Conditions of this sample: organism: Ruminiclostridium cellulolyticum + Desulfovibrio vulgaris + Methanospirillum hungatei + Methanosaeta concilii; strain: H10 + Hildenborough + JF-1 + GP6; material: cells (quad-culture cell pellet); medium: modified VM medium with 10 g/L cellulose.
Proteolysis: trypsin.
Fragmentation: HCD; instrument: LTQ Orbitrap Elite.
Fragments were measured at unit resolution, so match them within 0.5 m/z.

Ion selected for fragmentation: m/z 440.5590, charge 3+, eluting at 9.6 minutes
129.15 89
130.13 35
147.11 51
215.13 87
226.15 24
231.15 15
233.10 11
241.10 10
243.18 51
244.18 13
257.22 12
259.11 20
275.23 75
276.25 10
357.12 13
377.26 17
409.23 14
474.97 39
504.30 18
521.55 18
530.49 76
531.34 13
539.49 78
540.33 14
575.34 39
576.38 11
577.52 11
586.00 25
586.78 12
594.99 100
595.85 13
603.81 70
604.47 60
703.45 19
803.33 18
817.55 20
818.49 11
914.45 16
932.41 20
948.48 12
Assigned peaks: {"y1-H2O": 129.15, "y1": 147.11, "a2": 215.13, "b2": 243.18, "y2-H2O": 257.22, "y2": 275.23, "y8 2+": 474.97, "y4": 504.30, "y9 2+": 539.49, "y5": 575.34, "y5 isotope": 576.38, "y10 2+": 603.81, "y6": 703.45, "y7": 817.55, "y7 isotope": 818.49, "y8": 948.48}
Sequence: IEEMNKANDKK
Assignment confidence: 99%
Mods: none | Formula: C54H94N16O20S | Mass error: +0.1 ppm | Intensity explained: 54% | Cleavages seen: 9 of 10 | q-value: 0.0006 | Taxon: Ruminiclostridium cellulolyticum | Neutral mass: 1318.655 Da | Order taken from the database: N8-D9